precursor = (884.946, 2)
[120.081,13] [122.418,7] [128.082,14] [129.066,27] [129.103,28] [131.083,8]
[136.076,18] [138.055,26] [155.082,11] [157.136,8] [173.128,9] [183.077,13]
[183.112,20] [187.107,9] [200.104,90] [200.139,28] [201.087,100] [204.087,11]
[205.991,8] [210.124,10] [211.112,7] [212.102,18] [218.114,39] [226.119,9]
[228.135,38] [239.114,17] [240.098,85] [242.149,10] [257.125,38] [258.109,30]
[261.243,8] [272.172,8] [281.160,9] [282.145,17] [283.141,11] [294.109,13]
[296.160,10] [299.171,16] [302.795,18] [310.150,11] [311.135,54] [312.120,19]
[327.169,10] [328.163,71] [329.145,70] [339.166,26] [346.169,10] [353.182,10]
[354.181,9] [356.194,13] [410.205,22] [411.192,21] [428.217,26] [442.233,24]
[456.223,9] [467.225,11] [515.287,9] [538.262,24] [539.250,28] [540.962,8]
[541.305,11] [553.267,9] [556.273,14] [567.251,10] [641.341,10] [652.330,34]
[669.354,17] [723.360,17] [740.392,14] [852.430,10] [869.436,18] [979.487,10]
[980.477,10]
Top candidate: QVAEQLAEQVQQAQQA
Est. probability: 99%
Mods: none
Molecular formula: C73H121N23O28
Monoisotopic mass: 1767.8751 Da
Matched intensity: 52%
Cleavages seen: 9 of 15
Termini: one end was not made by the enzyme
Residues whose order the peaks leave open: Q1-V2, Q9-A13, Q15-A16
Assignments:
218.114 → y2+
346.169 → y3+
228.135 → b2+
299.171 → b3+
428.217 → b4+
556.273 → b5+
669.354 → b6+
740.392 → b7+
869.436 → b8+
200.104 → y2-H2O+
201.087 → y2-NH3+
328.163 → y3-H2O+
329.145 → y3-NH3+
210.124 → b2-H2O+
281.160 → b3-H2O+
282.145 → b3-NH3+
410.205 → b4-H2O+
411.192 → b4-NH3+
538.262 → b5-H2O+
539.250 → b5-NH3+
652.330 → b6-NH3+
723.360 → b7-NH3+
979.487 → b9-H2O+
980.477 → b9-NH3+
200.139 → a2+
356.194 → int QVQ
442.233 → int AEQL
456.223 → int QQAQ

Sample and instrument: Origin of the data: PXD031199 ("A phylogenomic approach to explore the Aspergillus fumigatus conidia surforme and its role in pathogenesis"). The sample: material: conidial surface peptides (trypsin shaving); medium: potato dextrose agar. Proteins were digested with trypsin. Instrument | Q Exactive HF.